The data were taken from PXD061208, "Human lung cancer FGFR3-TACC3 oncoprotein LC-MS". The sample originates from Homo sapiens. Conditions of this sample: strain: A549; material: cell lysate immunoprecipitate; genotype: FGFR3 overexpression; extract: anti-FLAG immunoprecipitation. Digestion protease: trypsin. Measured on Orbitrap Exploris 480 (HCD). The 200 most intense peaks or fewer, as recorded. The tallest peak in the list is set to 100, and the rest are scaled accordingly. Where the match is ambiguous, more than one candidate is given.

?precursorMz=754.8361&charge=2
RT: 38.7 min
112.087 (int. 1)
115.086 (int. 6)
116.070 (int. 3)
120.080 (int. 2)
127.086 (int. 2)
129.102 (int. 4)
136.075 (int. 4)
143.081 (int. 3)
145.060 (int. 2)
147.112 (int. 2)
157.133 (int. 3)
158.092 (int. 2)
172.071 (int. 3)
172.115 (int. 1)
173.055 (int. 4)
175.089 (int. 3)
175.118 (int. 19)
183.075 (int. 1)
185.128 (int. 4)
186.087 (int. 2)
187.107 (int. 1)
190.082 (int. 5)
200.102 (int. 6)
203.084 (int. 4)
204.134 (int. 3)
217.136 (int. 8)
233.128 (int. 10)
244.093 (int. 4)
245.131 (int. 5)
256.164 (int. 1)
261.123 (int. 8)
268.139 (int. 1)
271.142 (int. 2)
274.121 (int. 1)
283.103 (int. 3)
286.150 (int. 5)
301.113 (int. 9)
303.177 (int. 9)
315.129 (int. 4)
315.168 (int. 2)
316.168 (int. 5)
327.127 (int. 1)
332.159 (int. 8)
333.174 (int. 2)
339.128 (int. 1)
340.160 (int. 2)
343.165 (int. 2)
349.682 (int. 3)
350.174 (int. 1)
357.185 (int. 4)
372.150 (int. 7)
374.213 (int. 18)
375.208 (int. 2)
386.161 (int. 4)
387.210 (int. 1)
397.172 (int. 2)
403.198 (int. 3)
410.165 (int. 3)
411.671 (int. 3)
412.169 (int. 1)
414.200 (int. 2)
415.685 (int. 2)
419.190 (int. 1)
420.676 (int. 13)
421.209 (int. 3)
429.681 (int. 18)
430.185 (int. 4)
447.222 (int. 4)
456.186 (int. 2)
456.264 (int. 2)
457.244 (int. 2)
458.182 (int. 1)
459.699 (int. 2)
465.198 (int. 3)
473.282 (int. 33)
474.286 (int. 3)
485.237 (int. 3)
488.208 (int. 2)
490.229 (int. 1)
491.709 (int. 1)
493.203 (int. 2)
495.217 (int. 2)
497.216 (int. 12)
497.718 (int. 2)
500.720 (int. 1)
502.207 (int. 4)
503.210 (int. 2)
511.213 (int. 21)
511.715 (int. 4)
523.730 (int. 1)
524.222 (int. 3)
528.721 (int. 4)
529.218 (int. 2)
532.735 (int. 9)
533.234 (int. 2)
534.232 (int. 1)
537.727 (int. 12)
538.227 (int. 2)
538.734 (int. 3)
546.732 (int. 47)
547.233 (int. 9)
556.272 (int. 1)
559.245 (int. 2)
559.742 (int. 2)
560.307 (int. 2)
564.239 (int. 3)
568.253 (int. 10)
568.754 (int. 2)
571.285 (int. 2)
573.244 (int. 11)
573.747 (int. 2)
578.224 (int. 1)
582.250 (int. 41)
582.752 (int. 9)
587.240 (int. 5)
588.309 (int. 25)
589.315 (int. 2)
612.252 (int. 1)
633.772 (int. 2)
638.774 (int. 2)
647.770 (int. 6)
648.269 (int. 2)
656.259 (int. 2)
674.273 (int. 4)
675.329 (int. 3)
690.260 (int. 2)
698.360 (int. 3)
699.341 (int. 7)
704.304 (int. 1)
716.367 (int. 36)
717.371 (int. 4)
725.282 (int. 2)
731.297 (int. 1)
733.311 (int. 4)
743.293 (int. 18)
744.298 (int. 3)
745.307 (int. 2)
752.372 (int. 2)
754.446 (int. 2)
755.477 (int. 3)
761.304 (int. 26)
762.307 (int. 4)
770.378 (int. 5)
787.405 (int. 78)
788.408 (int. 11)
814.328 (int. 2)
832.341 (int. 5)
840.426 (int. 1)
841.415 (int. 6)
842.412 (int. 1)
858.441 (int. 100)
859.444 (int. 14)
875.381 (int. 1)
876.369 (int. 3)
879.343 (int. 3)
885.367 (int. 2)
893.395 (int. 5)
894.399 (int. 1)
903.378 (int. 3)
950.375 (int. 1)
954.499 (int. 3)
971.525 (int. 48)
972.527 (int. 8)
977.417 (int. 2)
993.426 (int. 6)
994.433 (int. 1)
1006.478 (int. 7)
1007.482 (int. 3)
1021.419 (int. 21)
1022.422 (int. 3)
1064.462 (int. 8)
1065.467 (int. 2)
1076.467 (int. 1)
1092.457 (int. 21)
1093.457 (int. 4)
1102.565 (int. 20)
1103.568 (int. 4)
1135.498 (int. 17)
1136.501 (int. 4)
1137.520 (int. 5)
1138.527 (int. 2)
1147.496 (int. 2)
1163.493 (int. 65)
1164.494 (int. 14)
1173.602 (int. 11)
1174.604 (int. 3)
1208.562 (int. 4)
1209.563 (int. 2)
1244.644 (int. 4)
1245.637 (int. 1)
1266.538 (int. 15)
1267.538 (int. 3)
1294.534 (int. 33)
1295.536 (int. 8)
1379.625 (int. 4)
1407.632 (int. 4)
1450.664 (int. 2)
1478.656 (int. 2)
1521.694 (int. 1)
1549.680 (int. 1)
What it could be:
#1 DGQAMLW[Dioxidation]DLNEGK, probability 40%
Peak identities:
147.11	y1
204.13	y2
333.17	y3
447.22	y4
560.31	y5
675.33	y6
893.40	y7
1006.48	y8
1137.52	y9
1208.56	y10
173.06	b2
301.11	b3
372.15	b4
129.10	y1-H2O
187.11	y2-NH3
315.17	y3-H2O
875.38	y7-H2O
876.37	y7-NH3
283.10	b3-H2O
145.06	a2
894.40	y7 iso1
1007.48	y8 iso1
1138.53	y9 iso1
1209.56	y10 iso1